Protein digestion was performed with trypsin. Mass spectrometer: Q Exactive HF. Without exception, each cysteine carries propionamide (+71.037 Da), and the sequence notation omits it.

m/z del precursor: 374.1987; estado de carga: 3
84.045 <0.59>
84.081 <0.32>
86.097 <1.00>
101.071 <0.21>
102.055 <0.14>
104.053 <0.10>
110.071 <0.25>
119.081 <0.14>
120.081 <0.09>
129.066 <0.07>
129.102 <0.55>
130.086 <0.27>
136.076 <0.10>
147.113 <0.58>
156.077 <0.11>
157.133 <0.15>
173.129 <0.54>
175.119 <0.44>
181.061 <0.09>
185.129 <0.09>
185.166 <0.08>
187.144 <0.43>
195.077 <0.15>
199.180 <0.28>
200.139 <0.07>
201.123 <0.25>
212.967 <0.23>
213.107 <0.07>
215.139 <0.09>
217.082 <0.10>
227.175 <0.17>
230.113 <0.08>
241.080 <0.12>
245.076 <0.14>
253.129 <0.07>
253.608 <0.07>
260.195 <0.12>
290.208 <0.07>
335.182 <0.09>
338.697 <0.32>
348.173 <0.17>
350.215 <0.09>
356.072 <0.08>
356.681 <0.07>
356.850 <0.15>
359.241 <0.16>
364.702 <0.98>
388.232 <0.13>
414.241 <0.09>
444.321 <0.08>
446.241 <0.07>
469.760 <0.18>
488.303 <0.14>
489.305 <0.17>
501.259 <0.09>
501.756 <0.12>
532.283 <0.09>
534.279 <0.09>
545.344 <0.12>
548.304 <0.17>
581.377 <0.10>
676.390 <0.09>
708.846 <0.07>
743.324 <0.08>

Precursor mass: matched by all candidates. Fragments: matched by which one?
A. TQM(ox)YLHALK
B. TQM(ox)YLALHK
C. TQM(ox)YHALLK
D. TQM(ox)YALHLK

C - TQM(ox)YHALLK.

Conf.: 99%
What each peak is:
m/z 84.05: imm Q-NH3
m/z 84.08: imm K-NH3
m/z 86.10: imm L/I
m/z 101.07: imm Q
m/z 104.05: imm M
m/z 110.07: imm H
m/z 129.10: y1-H2O
m/z 130.09: y1-NH3
m/z 136.08: imm Y
m/z 147.11: y1
m/z 187.14: y3²⁺
m/z 230.11: b2
m/z 260.20: y2
m/z 414.24: y7-CH4SO²⁺
m/z 444.32: y4
m/z 446.24: y7²⁺
m/z 501.76: y8-NH3²⁺
m/z 581.38: y5